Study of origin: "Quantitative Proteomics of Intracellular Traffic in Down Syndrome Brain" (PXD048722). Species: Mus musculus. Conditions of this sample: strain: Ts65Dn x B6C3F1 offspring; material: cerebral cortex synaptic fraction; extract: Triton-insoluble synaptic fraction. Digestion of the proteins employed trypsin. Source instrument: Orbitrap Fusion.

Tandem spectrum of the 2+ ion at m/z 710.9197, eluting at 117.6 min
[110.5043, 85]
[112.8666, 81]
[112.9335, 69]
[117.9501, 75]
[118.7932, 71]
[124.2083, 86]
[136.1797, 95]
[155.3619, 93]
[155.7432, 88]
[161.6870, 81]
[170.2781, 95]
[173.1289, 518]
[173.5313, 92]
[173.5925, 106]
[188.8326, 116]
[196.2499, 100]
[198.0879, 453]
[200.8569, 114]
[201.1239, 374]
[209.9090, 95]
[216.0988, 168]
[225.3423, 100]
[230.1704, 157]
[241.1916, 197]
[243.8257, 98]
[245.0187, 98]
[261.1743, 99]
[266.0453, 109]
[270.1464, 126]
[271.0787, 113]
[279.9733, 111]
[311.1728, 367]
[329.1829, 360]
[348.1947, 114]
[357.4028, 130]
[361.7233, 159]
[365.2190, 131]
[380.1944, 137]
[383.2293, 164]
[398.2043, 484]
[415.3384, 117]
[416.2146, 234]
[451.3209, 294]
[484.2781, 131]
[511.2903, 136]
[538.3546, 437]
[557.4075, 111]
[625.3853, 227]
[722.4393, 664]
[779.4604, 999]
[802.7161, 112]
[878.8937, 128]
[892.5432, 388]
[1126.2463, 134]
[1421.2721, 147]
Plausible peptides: {"SLQSLLGPSSK(tmtpro)": "99%"}
Molecular formula: C56[13C]7H110N14[15N]2O20 | Calculated monoisotopic mass: 1419.8258 Da | Bond coverage: 9 of 10 | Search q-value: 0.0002 | Protein match: Coronin-7 (Coro7, Q9D2V7) | Protein's organism: Mus musculus | Order not shown by the fragments: S1-L2
Matched peaks: 173.1289 a2, 198.0879 internal QS-H2O, 201.1239 b2, 216.0988 internal QS, 311.1728 b3-H2O, 329.1829 b3, 398.2043 b4-H2O, 416.2146 b4, 451.3209 y1, 511.2903 b5-H2O, 538.3546 y2, 625.3853 y3, 722.4393 y4, 779.4604 y5, 892.5432 y6